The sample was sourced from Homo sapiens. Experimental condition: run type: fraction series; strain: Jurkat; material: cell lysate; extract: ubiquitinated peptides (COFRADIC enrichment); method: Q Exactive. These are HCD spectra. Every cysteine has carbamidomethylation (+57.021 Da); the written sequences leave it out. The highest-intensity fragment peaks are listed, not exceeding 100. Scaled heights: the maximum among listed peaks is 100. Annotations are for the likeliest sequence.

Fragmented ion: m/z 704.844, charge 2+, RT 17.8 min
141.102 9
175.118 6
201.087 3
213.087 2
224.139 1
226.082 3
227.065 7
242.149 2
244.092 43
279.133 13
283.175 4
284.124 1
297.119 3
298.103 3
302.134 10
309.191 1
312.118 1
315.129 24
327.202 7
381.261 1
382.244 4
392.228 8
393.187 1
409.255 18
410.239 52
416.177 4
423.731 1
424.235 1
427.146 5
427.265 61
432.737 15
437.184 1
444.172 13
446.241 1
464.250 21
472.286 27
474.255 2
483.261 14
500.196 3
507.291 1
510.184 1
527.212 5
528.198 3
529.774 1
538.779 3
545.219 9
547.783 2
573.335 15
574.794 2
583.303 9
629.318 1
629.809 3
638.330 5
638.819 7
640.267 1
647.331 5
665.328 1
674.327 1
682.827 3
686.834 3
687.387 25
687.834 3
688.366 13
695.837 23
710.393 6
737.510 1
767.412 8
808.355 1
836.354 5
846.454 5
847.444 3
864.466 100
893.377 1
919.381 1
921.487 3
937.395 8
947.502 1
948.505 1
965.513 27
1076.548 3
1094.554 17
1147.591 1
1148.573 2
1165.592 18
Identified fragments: y_1 175.118; y_4 472.286; y_5 573.335; y_6 710.393; y_7 767.412; y_8 864.466; y_8++ 432.737; y_9 965.513; y_9++ 483.261; y_10 1094.554; y_10++ 547.783; y_11 1165.592; y_11++ 583.303; y_12++ 647.331; b_2 244.092; b_3 315.129; b_4 444.172; b_5 545.219; b_8 836.354; b_9 937.395; y_8-H2O 846.454; y_8-NH3 847.444; y_8-H2O++ 423.731; y_9-H2O 947.502; y_9-H2O++ 474.255; y_10-H2O 1076.548; y_10-H2O++ 538.779; y_11-H2O 1147.591; y_11-NH3 1148.573; y_12-H2O++ 638.330; y_12-NH3++ 638.819; b_2-H2O 226.082; b_2-NH3 227.065; b_3-H2O 297.119; b_3-NH3 298.103; b_4-NH3 427.146; b_5-H2O 527.212; b_9-H2O 919.381; a_4 416.177; a_8 808.355; parent-H2O++ 695.837; internal-AE 201.087; internal-AET-H2O 284.124; internal-AET 302.134; internal-TPGH 393.187; y_9-H2O isotope 948.505
First choice: DQAETPGHTPSLR
ID confidence: 0.99
Lower-ranked matches: none in contention
Molecular formula: C58H93N19O22
Calculated monoisotopic mass: 1407.6743 Da
Intensity explained: 63%
Cleavages seen: 10 of 12
Precursor neutral mass: 1407.673 Da